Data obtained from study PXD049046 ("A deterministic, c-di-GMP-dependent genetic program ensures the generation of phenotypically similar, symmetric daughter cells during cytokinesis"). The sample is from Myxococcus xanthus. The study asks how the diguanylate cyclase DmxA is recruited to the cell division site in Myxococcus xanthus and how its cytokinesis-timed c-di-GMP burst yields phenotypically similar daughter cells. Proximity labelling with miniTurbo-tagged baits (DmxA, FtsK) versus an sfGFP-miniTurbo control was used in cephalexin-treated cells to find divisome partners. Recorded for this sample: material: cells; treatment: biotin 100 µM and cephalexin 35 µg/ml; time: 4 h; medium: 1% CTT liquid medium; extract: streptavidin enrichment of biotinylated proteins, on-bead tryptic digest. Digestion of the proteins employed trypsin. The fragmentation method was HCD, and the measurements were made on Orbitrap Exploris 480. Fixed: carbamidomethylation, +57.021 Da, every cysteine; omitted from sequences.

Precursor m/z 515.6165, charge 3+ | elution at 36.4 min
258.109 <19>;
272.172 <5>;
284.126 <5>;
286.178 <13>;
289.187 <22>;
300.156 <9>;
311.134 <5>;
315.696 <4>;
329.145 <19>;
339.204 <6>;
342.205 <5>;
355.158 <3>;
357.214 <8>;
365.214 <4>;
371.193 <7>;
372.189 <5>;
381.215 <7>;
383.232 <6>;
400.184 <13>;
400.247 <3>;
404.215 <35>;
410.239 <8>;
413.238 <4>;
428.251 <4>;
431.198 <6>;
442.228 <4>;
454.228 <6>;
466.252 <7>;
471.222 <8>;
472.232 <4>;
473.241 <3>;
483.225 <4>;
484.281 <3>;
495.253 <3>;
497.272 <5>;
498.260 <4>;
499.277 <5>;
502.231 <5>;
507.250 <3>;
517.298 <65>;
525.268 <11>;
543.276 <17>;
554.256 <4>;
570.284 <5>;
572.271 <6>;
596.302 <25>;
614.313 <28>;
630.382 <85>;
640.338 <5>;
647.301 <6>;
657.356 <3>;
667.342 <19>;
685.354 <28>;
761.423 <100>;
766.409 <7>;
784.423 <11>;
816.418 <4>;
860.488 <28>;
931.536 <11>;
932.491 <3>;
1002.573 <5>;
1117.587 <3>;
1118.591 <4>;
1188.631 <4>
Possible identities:
  TLAAADAAVMLIDAAK, secure, 99%
Elemental formula: C67H117N17O22S
Intensity explained: 81%
Bond coverage: 11 of 15
Protein: Peptide chain release factor 3 (prfC, A0AAE6G4P0)
Position in protein: 101-116
Order not fixed by the main ion series: T1-A3, A14-K16
Fragment matches:
internal-AAD 258.109
b3 286.178
y3 289.187
internal-IDA 300.156
y6++ 315.696
internal-AAAD 329.145
b4-H2O 339.204
internal-LID 342.205
b4 357.214
internal-IDAA 371.193
y7++ 381.215
y4 404.215
b5-H2O 410.239
internal-LIDA 413.238
b5 428.251
internal-MLID 473.241
y5 517.298
b6-H2O 525.268
b6 543.276
b7-H2O 596.302
b7 614.313
y6 630.382
a8 657.356
b8-H2O 667.342
b8 685.354
y7 761.423
b9-H2O 766.409
b9 784.423
y8 860.488
y9 931.536
y10 1002.573
y11 1117.587
y11 13C 1118.591
y12 1188.631